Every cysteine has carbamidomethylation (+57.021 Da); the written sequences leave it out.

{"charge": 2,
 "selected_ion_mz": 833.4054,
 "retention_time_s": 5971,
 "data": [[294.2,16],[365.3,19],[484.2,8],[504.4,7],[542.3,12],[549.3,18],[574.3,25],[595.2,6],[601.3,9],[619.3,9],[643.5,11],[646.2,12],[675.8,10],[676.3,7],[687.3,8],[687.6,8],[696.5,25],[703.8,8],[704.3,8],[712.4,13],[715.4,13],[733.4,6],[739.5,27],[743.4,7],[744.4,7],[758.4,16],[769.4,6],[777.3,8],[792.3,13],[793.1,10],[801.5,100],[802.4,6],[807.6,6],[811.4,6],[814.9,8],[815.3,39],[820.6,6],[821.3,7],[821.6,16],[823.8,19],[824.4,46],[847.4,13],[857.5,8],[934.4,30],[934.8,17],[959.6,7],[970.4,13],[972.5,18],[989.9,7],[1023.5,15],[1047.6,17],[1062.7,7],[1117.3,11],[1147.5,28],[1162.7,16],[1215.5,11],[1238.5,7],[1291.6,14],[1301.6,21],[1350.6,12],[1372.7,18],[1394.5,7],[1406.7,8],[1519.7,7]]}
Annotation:
- 294.2: y2
- 365.3: y3
- 549.3: y5
- 696.5: y6
- 934.4: y8
- 1047.6: y9
- 1162.7: y10
- 1291.6: y11
- 1406.7: y12
- 739.5: y13 2+
- 504.4: b5
- 619.3: b6
- 970.4: b9
- 1117.3: b10
- 1301.6: b12
- 1372.7: b13
- 1519.7: b14
- 601.3: b6-H2O
- 815.3: b8-H2O
- 704.3: a7 or y12 2+
- 824.4: prec-H2O 2+
Interpretation: TSADEDLTHFALAFK
Posterior probability: 99%
Alternatives: n/a
Modifications: none | Monoisotopic mass: 1664.8046 Da | Mass error: -5.0 ppm | Explained intensity: 41% | Backbone bonds with an ion: 11 of 14 | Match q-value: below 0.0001 | Organism: Prymnesium parvum | Neutral mass: 1664.796 Da | Residues whose order the peaks leave open: T1-S2, T8-H9, A11-L12

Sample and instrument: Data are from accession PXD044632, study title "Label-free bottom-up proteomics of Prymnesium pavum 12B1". Species of origin: Prymnesium parvum. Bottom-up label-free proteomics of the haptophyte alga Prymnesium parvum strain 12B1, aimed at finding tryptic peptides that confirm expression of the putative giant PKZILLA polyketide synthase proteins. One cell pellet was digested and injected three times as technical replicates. Experimental condition: strain: 12B1; material: lyophilized cell pellet; extract: tryptic peptides (urea/SDS lysate). Enzymatic digestion was performed using trypsin. Setup: Orbitrap Fusion, CID. Low-resolution MS/MS; allow 0.5 m/z on fragment masses.